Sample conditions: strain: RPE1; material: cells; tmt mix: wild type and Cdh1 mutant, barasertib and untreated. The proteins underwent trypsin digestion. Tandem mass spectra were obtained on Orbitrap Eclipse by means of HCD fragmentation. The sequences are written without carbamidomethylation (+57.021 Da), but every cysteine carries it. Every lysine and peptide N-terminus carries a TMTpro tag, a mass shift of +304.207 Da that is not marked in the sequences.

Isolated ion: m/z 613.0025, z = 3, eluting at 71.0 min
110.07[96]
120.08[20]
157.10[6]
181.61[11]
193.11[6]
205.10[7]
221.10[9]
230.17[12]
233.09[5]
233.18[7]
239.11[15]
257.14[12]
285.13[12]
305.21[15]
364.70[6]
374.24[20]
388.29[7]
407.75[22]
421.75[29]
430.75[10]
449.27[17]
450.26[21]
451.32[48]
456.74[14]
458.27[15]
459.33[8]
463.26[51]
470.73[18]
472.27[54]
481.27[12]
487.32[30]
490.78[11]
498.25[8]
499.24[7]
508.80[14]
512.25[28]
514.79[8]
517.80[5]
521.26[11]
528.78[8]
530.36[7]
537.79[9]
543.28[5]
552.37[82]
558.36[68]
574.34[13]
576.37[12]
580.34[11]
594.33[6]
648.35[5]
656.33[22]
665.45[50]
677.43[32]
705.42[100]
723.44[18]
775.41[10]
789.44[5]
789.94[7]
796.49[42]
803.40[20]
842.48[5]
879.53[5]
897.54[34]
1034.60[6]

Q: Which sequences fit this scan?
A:
1) S(+79.97)LAFHTMLTK, probability 99%

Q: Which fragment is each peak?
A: 110.07: imm(H), 120.08: imm(F), 205.10: internal TM-CO, 221.10: internal HT-H2O, 233.09: internal TM, 239.11: internal HT, 257.14: internal FH-CO, 285.13: internal FH, 305.21: cleaved tag, 421.75: b5-H3PO4++, 451.32: y1, 470.73: b5++, 472.27: b6-H3PO4++, 487.32: b2-H3PO4, 508.80: y6-H2O++, 512.25: b6-H2O++, 517.80: y6++, 521.26: b6++, 537.79: b7-H3PO4++, 552.37: y2, 558.36: b3-H3PO4, 580.34: p-H3PO4+++, 594.33: b8-H3PO4++, 656.33: b3, 665.45: y3, 705.42: b4-H3PO4, 775.41: a4, 796.49: y4, 803.40: b4, 842.48: b5-H3PO4, 879.53: y5-H2O, 897.54: y5, 1034.60: y6

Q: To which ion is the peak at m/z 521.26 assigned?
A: Ion: b6++. m/z: 521.26. Corresponds to the first 6 residues (SLAFHT), charge 2+.

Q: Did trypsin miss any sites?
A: Missed sites: 0.